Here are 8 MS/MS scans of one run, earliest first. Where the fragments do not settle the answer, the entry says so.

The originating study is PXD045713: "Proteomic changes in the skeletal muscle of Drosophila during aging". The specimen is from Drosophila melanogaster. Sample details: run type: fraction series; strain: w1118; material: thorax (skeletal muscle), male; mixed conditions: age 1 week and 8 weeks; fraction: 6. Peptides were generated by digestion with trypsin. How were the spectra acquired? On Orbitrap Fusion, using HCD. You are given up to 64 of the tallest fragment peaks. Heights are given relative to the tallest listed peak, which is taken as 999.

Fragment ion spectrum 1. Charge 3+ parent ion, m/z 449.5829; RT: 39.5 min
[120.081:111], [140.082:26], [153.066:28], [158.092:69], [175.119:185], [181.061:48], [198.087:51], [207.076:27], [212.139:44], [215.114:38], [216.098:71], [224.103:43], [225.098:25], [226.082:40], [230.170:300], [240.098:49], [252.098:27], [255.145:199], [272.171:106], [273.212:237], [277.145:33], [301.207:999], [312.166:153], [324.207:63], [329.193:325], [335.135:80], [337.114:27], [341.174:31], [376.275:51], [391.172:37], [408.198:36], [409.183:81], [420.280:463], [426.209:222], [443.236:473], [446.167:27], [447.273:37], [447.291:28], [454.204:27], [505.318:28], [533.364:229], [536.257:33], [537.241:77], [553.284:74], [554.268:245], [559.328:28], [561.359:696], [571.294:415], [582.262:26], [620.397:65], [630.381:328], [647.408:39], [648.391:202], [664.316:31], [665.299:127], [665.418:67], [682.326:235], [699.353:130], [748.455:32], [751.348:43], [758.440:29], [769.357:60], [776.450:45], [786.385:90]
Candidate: (+229.16)-AFISQQNGPR 50% or (+229.16)-AFLSQQNGPR 50%
Measured neutral mass: 1345.727 Da
Annotated peaks (best match):
mz,ion
175.119,y1
272.171,y2
329.193,y3
443.236,y4
571.294,y5
699.353,y6
786.385,y7
301.207,b1
561.359,b3
648.391,b4
776.450,b5
158.092,y1-NH3
255.145,y2-NH3
312.166,y3-NH3
426.209,y4-NH3
554.268,y5-NH3
682.326,y6-NH3
769.357,y7-NH3
630.381,b4-H2O
758.440,b5-H2O
273.212,a1
420.280,a2
533.364,a3
620.397,a4
748.455,a5
198.087,int. SQ-H2O
216.098,int. SQ
120.081,immonium F
230.170,cleaved tag

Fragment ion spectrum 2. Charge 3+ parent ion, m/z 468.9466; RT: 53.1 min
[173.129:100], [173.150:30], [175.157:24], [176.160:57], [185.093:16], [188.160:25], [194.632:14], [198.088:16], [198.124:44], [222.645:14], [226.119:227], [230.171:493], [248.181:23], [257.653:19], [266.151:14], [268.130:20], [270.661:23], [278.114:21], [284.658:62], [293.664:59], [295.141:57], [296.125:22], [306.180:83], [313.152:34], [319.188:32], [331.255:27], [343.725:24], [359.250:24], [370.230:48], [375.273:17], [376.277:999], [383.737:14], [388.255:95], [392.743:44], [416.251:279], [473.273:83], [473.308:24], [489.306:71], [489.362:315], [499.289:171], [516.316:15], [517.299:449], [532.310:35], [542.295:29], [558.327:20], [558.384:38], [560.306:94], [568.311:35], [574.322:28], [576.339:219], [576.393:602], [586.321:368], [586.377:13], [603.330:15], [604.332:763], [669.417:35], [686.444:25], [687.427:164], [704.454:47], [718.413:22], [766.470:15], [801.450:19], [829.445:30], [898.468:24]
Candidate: (+229.16)-WTSPQSIK(+229.16) 99%
Intensity explained: 82%; Measured neutral mass: 1403.818 Da; Residues whose order the peaks leave open: none
Annotated peaks:
mz,ion
376.277,y1
489.362,y2
576.393,y3
704.454,y4
416.251,b1
517.299,b2
604.332,b3
829.445,b5
359.250,y1-NH3
558.384,y3-H2O
686.444,y4-H2O
687.427,y4-NH3
343.725,y4-H2O++
392.743,y5-NH3++
499.289,b2-H2O
586.321,b3-H2O
898.468,b6-H2O
388.255,a1
489.306,a2
576.339,a3
801.450,a5
185.093,int. SP
198.124,int. PQ-CO
226.119,int. PQ
295.141,int. SPQ-H2O
313.152,int. SPQ
230.171,cleaved tag

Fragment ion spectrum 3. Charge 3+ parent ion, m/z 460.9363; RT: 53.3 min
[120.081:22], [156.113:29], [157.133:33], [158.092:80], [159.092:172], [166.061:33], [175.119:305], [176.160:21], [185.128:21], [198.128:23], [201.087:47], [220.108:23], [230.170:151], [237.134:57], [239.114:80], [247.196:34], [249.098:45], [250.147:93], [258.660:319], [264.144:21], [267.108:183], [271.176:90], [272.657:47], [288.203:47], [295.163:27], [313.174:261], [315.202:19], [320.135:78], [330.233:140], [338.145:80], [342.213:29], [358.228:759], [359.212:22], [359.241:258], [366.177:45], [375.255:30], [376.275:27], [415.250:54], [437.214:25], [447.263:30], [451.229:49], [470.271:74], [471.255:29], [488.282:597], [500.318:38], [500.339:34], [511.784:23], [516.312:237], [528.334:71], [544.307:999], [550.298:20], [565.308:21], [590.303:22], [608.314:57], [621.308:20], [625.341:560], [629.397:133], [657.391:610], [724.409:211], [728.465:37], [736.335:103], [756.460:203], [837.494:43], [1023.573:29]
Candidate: (+229.16)-QWLVHEALR 99%
Intensity explained: 86%; Measured neutral mass: 1379.787 Da; Residues whose order the peaks leave open: none
Annotated peaks:
mz,ion
175.119,y1
288.203,y2
359.241,y3
488.282,y4
625.341,y5
313.174,y5++
724.409,y6
837.494,y7
1023.573,y8
358.228,b1
544.307,b2
657.391,b3
756.460,b4
447.263,b5++
511.784,b6++
158.092,y1-NH3
271.176,y2-NH3
342.213,y3-NH3
470.271,y4-H2O
471.255,y4-NH3
608.314,y5-NH3
330.233,a1
516.312,a2
629.397,a3
728.465,a4
157.133,int. AL-CO
185.128,int. AL
201.087,int. EA
237.134,int. VH
239.114,int. HE-CO
249.098,int. HE-H2O
267.108,int. HE
320.135,int. HEA-H2O
338.145,int. HEA
366.177,int. VHE
437.214,int. VHEA
451.229,int. HEAL
159.092,immonium W
230.170,cleaved tag

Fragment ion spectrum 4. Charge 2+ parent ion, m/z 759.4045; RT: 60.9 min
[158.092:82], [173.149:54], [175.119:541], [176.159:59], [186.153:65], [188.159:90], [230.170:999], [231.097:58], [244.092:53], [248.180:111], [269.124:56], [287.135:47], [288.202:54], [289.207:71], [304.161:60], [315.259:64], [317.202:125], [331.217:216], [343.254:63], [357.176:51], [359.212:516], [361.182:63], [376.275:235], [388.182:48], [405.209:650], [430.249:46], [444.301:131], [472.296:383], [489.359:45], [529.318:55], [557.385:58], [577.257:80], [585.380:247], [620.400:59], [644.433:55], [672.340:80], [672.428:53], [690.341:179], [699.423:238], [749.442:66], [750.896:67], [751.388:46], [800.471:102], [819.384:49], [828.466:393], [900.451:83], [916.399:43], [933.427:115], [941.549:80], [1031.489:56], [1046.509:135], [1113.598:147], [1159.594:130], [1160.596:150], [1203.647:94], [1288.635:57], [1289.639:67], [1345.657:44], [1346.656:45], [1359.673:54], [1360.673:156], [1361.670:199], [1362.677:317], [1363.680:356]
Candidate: (+229.16)-ELLNEIGDTER 99%
Intensity explained: 66%; Measured neutral mass: 1516.794 Da; Residues whose order the peaks leave open: G7-D8
Annotated peaks:
mz,ion
175.119,y1
304.161,y2
405.209,y3
577.257,y5
690.341,y6
819.384,y7
933.427,y8
1046.509,y9
1159.594,y10
359.212,b1
472.296,b2
585.380,b3
699.423,b4
828.466,b5
941.549,b6
1113.598,b8
158.092,y1-NH3
287.135,y2-NH3
388.182,y3-NH3
916.399,y8-NH3
331.217,a1
444.301,a2
557.385,a3
800.471,a5
750.896,p-NH3++
231.097,int. TE
244.092,int. NE
357.176,int. LNE
230.170,cleaved tag
1160.596,y10 M+1

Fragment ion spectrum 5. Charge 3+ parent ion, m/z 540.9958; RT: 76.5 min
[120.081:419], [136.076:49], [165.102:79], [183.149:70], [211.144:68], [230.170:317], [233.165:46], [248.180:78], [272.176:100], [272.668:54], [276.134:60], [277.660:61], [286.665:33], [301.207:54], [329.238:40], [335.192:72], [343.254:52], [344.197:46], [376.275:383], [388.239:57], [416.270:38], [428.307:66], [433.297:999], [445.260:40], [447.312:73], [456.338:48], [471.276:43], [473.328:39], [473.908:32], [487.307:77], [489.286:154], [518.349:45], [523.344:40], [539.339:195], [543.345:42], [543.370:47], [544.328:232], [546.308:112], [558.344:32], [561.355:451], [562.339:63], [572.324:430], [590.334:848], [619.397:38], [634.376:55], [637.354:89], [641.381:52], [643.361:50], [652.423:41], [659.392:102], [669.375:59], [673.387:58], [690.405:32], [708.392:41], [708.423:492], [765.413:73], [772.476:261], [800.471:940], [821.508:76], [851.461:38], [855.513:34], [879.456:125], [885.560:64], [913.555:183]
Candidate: (+229.16)-ASTTPLIFQGK(+229.16) 99%
Intensity explained: 75%; Measured neutral mass: 1619.966 Da; Residues whose order the peaks leave open: P5-L6
Annotated peaks:
mz,ion
376.275,y1
433.297,y2
561.355,y3
708.423,y4
821.508,y5
301.207,b1
388.239,b2
489.286,b3
590.334,b4
800.471,b6
913.555,b7
416.270,y2-NH3
543.345,y3-H2O
544.328,y3-NH3
272.668,y3-NH3++
471.276,b3-H2O
572.324,b4-H2O
669.375,b5-H2O
562.339,a4
772.476,a6
885.560,a7
183.149,int. PL-CO
211.144,int. PL
276.134,int. FQ
120.081,immonium F
230.170,cleaved tag
Apparently also in the isolation window: (+229.16)-NTLTPVFTAAK(+229.16), 3+, precursor 541.00. Ions: b2 445.260, y2 447.312, y3 518.349, b3 558.344, y4 619.397, b4 659.392, b6 855.513

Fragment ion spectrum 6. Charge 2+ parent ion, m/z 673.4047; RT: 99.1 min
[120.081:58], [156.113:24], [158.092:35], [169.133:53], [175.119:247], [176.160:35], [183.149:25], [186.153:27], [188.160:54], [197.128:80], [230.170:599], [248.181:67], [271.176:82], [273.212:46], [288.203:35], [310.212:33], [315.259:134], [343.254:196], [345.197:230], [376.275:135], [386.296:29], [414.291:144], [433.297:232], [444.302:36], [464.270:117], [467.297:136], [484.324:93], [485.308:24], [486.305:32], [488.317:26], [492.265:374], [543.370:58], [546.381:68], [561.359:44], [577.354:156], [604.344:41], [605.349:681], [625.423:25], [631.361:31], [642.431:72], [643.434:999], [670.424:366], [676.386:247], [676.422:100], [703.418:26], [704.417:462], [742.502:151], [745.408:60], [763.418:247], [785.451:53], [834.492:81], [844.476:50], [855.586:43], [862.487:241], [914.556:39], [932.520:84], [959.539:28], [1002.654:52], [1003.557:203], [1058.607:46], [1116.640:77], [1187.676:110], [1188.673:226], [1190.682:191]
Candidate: (+229.16)-LAFDSVPVLR 99%
Intensity explained: 41%; Measured neutral mass: 1344.795 Da; Residues whose order the peaks leave open: none
Annotated peaks:
mz,ion
175.119,y1
288.203,y2
484.324,y4
670.424,y6
785.451,y7
932.520,y8
1003.557,y9
343.254,b1
414.291,b2
561.359,b3
676.386,b4
763.418,b5
862.487,b6
959.539,b7
1058.607,b8
158.092,y1-NH3
271.176,y2-NH3
467.297,y4-NH3
745.408,b5-H2O
844.476,b6-H2O
315.259,a1
386.296,a2
834.492,a6
310.212,int. PVL
120.081,immonium F
230.170,cleaved tag
Apparently also in the isolation window: (+229.16)-DFLVPIGK(+229.16), 2+, precursor 673.93. Ions: y1 376.275, y2 433.297, b2 492.265, y3 546.381, b3 605.349, y4 643.434, b4 704.417, y5 742.502, y6 855.586, b6 914.556, y7 1002.654

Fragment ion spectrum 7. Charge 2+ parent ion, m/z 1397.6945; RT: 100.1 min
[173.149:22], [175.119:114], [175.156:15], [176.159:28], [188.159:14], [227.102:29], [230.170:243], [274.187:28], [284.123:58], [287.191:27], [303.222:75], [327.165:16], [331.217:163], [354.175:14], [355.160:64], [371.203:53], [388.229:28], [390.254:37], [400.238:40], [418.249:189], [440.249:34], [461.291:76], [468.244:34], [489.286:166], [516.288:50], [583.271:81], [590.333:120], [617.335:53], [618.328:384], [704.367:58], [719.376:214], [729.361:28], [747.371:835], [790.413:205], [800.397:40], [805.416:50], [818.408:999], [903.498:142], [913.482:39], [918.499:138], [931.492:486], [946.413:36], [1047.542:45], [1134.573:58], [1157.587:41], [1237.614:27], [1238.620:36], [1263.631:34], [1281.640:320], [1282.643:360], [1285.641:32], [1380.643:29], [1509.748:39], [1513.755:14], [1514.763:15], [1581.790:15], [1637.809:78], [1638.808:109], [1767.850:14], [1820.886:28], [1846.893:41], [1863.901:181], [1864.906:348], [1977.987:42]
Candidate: (+229.16)-TSAEEALPEGAIDFSELTSTQNVR 99%
Intensity explained: 95%; Measured neutral mass: 2793.374 Da; Residues whose order the peaks leave open: P8-E9, G10-A11, I12-D13
Annotated peaks:
mz,ion
175.119,y1
274.187,y2
388.229,y3
516.288,y4
617.335,y5
704.367,y6
805.416,y7
918.499,y8
1047.542,y9
1134.573,y10
1281.640,y11
1509.748,y13
1637.809,y15
1863.901,y17
331.217,b1
418.249,b2
489.286,b3
618.328,b4
747.371,b5
818.408,b6
931.492,b7
1157.587,b9
1285.641,b11
1513.755,b13
371.203,y3-NH3
1263.631,y11-H2O
1846.893,y17-NH3
400.238,b2-H2O
729.361,b5-H2O
800.397,b6-H2O
913.482,b7-H2O
303.222,a1
390.254,a2
461.291,a3
590.333,a4
719.376,a5
790.413,a6
903.498,a7
227.102,int. PE
284.123,int. PEG
355.160,int. PEGA
468.244,int. PEGAI
583.271,int. PEGAID
230.170,cleaved tag
1282.643,y11 M+1
1514.763,b13 M+1
1638.808,y15 M+1
1864.906,y17 M+1

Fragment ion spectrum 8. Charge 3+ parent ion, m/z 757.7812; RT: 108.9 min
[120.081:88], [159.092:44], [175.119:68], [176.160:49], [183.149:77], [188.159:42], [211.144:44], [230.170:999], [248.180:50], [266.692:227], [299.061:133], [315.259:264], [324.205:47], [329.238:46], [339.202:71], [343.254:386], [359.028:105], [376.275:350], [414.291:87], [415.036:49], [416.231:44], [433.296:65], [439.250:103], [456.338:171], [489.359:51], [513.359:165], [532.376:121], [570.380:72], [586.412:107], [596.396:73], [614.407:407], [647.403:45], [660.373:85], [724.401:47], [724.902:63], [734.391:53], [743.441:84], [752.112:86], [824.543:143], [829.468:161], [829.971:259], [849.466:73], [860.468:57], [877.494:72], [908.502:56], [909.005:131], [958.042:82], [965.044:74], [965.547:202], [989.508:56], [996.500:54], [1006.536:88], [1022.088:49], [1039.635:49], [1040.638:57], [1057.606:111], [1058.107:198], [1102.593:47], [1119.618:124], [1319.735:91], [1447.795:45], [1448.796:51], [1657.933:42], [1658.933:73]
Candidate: (+229.16)-ILGTPIQSIIETEDRK(+229.16) 99%
Intensity explained: 73%; Measured neutral mass: 2270.322 Da; Residues whose order the peaks leave open: P5-I6, T12-E13
Annotated peaks:
mz,ion
376.275,y1
532.376,y2
266.692,y2++
647.403,y3
324.205,y3++
877.494,y5
439.250,y5++
1006.536,y6
1119.618,y7
1319.735,y9
660.373,y9++
1447.795,y10
724.401,y10++
1657.933,y12
829.468,y12++
908.502,y14++
965.044,y15++
343.254,b1
456.338,b2
513.359,b3
614.407,b4
824.543,b6
1039.635,b8
860.468,y5-NH3
989.508,y6-NH3
1102.593,y7-NH3
596.396,b4-H2O
315.259,a1
586.412,a4
752.112,p-NH3+++
183.149,int. PI-CO
211.144,int. PI
339.202,int. PIQ
230.170,cleaved tag
724.902,y10++ M+1
829.971,y12++ M+1
1040.638,b8 M+1
1448.796,y10 M+1
1658.933,y12 M+1